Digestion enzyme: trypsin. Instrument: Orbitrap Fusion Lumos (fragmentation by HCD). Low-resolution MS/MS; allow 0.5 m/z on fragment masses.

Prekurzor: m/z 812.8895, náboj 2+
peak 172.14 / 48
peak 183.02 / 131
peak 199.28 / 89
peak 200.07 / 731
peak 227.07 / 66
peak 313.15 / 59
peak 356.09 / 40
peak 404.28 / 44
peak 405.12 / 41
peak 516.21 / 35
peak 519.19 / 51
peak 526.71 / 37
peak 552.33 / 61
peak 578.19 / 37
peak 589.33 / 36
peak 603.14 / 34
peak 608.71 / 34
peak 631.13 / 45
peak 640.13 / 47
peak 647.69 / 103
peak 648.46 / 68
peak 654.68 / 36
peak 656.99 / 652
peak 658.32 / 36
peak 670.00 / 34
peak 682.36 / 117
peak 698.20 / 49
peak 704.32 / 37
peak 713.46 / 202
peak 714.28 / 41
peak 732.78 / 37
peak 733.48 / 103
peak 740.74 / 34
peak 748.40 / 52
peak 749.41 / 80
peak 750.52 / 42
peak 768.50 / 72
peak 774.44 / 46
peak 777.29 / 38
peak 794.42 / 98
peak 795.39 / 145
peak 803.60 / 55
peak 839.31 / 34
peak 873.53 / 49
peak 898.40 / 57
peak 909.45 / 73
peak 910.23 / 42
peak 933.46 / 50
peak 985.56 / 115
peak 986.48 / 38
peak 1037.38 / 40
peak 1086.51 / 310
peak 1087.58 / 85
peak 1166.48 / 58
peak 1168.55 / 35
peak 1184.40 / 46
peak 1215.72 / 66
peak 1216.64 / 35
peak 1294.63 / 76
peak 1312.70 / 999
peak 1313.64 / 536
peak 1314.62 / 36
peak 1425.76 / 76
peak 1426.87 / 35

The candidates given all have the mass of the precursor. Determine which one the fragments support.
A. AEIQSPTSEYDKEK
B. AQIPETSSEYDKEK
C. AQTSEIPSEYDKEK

AQIPETSSEYDKEK, listed as B. b and y ions matched in the spectrum: 5 for A, 16 for B and 8 for C.

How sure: very high, 99%
Assigned peaks:
y3+	404.28
y4+	519.19
y5+	682.36
y7+	898.40
y8+	985.56
y9+	1086.51
y10+	1215.72
y11+	1312.70
y11++	656.99
y12+	1425.76
y12++	713.46
b2+	200.07
b3+	313.15
y6-NH3+	794.42
y11-H2O+	1294.63
y11-H2O++	647.69
b2-NH3+	183.02
a2+	172.14
y8+ 13C	986.48
y9+ 13C	1087.58
y10+ 13C	1216.64
y11+ 13C	1313.64
y12+ 13C	1426.87